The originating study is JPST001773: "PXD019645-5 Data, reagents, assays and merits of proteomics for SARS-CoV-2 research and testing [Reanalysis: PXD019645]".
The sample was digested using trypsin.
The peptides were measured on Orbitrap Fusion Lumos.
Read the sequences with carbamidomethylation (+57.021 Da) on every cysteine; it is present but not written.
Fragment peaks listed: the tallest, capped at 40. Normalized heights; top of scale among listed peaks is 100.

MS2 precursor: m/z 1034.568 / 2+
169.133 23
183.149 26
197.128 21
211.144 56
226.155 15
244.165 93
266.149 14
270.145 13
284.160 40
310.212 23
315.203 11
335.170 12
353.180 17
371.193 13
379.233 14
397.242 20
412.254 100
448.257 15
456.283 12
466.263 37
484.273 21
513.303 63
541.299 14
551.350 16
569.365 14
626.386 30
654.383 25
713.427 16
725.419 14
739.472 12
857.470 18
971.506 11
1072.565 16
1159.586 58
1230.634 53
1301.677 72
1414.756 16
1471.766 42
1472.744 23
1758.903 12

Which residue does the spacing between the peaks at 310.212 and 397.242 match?
A residue mass of 87.032, that of serine (S), matches the observed gap of 87.030.

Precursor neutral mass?
A neutral mass of 2067.121 Da follows from (m/z − 1.00728) × 2.

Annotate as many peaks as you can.
244.165,y_2
315.203,y_3
412.254,y_4
513.303,y_5
626.386,y_6
713.427,y_7
857.470,y_9
971.506,y_10
1072.565,y_11
1159.586,y_12
1230.634,y_13
1301.677,y_14
1414.756,y_15
1471.766,y_16
1758.903,y_19
211.144,b_2
310.212,b_3
397.242,b_4
484.273,b_5
654.383,b_7
226.155,y_2-H2O
379.233,b_4-H2O
466.263,b_5-H2O
183.149,a_2
456.283,a_5
169.133,PV-CO internal
197.128,PV internal
266.149,PAP internal
270.145,TPA internal
284.160,PVS internal
371.193,PVSS internal
541.299,PVSSLG internal

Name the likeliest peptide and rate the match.
LPVSSLGLAASTNGSSITPAPK
Probability correct: 0.99

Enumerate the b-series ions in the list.
b2, b3, b4, b5 and b7.

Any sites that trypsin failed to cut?
None were missed.

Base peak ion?
That's y_4 at m/z 412.254, in other words the last 4 residues (PAPK), charge 1+.

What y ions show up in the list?
y2, y3, y4, y5, y6, y7, y9, y10, y11, y12, y13, y14, y15, y16 and y19.